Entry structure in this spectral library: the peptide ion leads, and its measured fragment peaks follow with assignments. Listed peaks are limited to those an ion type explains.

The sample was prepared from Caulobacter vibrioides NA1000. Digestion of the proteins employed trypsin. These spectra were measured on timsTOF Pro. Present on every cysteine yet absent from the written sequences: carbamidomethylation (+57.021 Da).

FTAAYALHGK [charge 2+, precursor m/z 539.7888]
-----
pic 221.132 intensité 4 a(2)
pic 231.109 intensité 4 b(2)-18
pic 235.105 intensité 6 int AY
pic 251.148 intensité 4 int LH
pic 302.148 intensité 11 b(3)-18
pic 320.158 intensité 23 b(3)
pic 323.180 intensité 4 y(3)-18
pic 341.193 intensité 54 y(3)
pic 380.209 intensité 4 y(7)^2
pic 454.277 intensité 35 y(4)
pic 466.248 intensité 3 y(9)^2
pic 485.253 intensité 4 int YALH
pic 525.313 intensité 13 y(5)
pic 688.376 intensité 54 y(6)
pic 759.416 intensité 56 y(7)
pic 830.450 intensité 100 y(8)
pic 931.501 intensité 31 y(9)
-----
Confidence: 99%

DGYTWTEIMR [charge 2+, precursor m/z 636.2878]
-----
pic 306.156 intensité 30 y(2)
pic 336.119 intensité 13 b(3)
pic 419.159 intensité 25 b(4)-18
pic 437.167 intensité 33 b(4)
pic 541.259 intensité 5 y(8)-18^2
pic 548.285 intensité 32 y(4)
pic 569.775 intensité 10 y(9)-18^2
pic 605.231 intensité 6 b(5)-18
pic 649.333 intensité 100 y(5)
pic 835.414 intensité 94 y(6)
pic 918.448 intensité 7 y(7)-18
pic 936.458 intensité 92 y(7)
-----
Confidence: 99%

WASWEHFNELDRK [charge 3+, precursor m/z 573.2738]
-----
pic 230.128 intensité 9 a(2)
pic 258.121 intensité 5 b(2)
pic 267.111 intensité 3 int EH
pic 303.211 intensité 6 y(2)
pic 316.128 intensité 3 int WE
pic 345.160 intensité 5 b(3)
pic 418.243 intensité 9 y(3)
pic 521.255 intensité 4 y(8)-17^2
pic 529.776 intensité 9 y(8)^2
pic 530.275 intensité 12 y(8)^2 isotope
pic 531.323 intensité 13 y(4)
pic 540.219 intensité 4 int SWEH
pic 660.372 intensité 6 y(5)
pic 757.378 intensité 18 y(6)-17
pic 774.410 intensité 33 y(6)
pic 904.438 intensité 3 y(7)-17
pic 921.481 intensité 29 y(7)
pic 1058.536 intensité 15 y(8)
pic 1169.556 intensité 14 y(9)-18
pic 1187.583 intensité 18 y(9)
pic 1373.659 intensité 18 y(10)
pic 1460.696 intensité 100 y(11)
pic 1531.732 intensité 89 y(12)
-----
Confidence: 99%